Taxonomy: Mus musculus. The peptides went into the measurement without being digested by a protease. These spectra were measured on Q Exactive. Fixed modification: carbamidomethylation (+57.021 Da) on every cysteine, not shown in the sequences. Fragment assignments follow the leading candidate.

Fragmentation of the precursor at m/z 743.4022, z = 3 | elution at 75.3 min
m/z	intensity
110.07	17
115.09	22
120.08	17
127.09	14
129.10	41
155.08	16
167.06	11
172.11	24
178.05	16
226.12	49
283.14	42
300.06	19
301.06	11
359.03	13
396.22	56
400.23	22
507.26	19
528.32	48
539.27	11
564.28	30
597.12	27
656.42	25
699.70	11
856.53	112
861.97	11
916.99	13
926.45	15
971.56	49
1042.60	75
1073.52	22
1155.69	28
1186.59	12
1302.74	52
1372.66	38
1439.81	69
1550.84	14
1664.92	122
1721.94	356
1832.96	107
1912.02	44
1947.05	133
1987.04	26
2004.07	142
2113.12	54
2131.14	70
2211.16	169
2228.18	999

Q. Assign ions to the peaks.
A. prec at 2228.18 | y15 at 1721.94 | y18 at 2004.07 | y17 at 1947.05 | y14 at 1664.92 | y7 at 856.53 | y16-NH3 at 1832.96 | y9 at 1042.60 | y12 at 1439.81 | internal-LGPQ at 396.22 | b19 at 2113.12 | y11 at 1302.74 | internal-PQ at 226.12 | y8 at 971.56 | y4 at 528.32 | internal-GPQ at 283.14 | b13 at 1372.66 | b6 at 564.28 | y10 at 1155.69 | y18-NH3 at 1987.04 | y5 at 656.42 | b10 at 1073.52 | y3 at 400.23 | b5 at 507.26 | immonium F at 120.08 | immonium H at 110.07 | internal-GP at 155.08 | b9 at 926.45 | internal-GP-CO at 127.09 | y13-NH3 at 1550.84 | y16-NH3^2 at 916.99 | b11 at 1186.59

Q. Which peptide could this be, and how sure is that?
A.
1) (pyro)-QLGPQGPQHFIADLSKKQRP	near certain, 99%

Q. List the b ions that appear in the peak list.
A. b5, b6, b9, b10, b11, b13 and b19.

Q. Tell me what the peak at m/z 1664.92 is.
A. The signal at m/z 1664.92 corresponds to y14, namely the last 14 residues (PQHFIADLSKKQRP), charge 1+.

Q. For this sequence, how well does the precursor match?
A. The m/z calculates to 743.4027, so the error is -0.6 ppm.

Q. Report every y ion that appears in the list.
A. y3, y4, y5, y7, y8, y9, y10, y11, y12, y14, y15, y17 and y18.